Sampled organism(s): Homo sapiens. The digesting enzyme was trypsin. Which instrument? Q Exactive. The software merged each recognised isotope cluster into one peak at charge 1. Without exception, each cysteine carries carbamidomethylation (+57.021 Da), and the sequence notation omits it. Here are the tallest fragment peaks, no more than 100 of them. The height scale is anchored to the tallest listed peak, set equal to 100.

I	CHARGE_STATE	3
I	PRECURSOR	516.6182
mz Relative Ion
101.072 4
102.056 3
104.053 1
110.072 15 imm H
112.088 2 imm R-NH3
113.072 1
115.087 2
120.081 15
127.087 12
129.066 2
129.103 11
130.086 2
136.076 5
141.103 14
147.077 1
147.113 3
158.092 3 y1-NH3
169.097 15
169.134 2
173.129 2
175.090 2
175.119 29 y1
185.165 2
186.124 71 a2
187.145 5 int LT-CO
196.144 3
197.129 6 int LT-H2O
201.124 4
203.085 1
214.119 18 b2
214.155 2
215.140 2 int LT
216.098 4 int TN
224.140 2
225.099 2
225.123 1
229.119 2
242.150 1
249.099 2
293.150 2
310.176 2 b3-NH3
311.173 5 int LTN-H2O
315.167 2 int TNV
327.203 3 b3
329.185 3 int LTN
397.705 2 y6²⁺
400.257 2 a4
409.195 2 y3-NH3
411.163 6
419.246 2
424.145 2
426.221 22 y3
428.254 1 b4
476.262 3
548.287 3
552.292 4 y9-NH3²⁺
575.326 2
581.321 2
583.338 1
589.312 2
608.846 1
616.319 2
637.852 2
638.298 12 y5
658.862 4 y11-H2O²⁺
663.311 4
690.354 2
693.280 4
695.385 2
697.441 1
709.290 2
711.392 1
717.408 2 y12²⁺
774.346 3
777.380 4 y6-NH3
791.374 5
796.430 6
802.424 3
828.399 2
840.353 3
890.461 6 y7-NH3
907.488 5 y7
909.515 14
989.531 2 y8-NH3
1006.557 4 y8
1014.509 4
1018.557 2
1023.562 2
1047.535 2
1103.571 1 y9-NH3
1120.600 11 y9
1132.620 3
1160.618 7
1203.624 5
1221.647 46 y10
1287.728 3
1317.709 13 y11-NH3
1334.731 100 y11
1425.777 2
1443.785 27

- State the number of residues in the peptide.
  Residue count: 13.

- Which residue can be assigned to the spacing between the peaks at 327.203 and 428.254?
  For a gap of 101.051, the match is threonine (T), with residue mass 101.048.

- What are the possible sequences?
  NVLTNVLRPDNHR, 0.99